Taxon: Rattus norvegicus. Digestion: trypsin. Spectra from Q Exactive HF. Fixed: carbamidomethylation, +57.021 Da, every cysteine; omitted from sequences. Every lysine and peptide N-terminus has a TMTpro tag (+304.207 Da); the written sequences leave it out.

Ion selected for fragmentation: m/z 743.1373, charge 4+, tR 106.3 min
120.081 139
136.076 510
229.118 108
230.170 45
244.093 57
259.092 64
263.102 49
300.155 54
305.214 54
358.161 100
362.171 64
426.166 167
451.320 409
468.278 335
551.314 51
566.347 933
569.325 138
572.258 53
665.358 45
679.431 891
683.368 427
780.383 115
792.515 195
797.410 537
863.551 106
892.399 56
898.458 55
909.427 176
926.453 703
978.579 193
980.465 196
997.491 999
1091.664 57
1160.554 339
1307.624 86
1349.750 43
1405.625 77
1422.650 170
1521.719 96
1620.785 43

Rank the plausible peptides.
* YTNNEAYFDVVEEIDAIIDK 0.99

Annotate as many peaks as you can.
b6 997.491
y2 566.347
y3 679.431
b5 926.453
b4 797.410
imm. Y 136.076
b3 683.368
y1 451.320
b7 1160.554
b1 468.278
b6-NH3 980.465
y4 792.515
y6 978.579
b5-NH3 909.427
b9 1422.650
internal-YFD 426.166
imm. F 120.081
b2 569.325
b4-NH3 780.383
internal-VE 229.118
y5 863.551
internal-VEE 358.161
b10 1521.719
b8 1307.624
b9-NH3 1405.625
internal-EE 259.092
internal-FDV 362.171
internal-NE 244.093
y7 1091.664
a5 898.458
tag ion 305.214
internal-IDA 300.155
b2-H2O 551.314
internal-FD 263.102
b3-H2O 665.358
b11 1620.785
y9 1349.750

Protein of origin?
AP-3 complex subunit mu-1 (Ap3m1, P53676), residues 174 to 193; it is shared, with other genes numbering 1.

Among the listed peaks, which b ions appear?
b1, b2, b3, b4, b5, b6, b7, b8, b9, b10 and b11.

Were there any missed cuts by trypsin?
No missed cleavages.